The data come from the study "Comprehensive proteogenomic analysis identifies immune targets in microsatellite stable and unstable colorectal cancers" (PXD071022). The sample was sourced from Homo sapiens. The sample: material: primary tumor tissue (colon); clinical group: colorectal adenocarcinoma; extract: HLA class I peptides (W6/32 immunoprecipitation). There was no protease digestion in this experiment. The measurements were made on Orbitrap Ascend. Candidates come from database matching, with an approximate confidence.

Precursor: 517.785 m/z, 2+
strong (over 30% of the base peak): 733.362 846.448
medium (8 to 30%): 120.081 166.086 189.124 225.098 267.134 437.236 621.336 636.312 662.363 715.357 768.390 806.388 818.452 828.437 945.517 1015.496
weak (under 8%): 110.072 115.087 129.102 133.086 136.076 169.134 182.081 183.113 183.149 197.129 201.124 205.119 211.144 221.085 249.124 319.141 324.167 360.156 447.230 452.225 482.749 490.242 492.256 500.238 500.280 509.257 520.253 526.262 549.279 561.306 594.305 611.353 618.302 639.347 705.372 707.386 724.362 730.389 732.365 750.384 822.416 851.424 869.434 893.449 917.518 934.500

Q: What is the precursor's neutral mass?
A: 1033.555 Da, which is the difference m/z − 1.00728 multiplied by 2.

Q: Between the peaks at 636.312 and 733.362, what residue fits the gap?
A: The peaks are 97.050 apart, matching proline (P) with residue mass 97.053.

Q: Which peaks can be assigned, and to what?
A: H immonium (110.072), y(2)+ (189.124), b(5)+ (492.256), b(6)+ (549.279), b(7)-H2O+ (618.302), b(7)+ (636.312), a(8)+ (705.372), b(8)-H2O+ (715.357), b(8)+ (733.362), a(9)+ (818.452), b(9)-H2O+ (828.437), b(9)+ (846.448), a(10)+ (917.518), b(10)+ (945.517)

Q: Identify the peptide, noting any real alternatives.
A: SPHGLGSPLVA
How sure: 99%
Runners-up: none found

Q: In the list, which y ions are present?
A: y2.

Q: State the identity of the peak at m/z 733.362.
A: The signal at m/z 733.362 is annotated b(8)+: the first 8 residues (SPHGLGSP), charge 1+.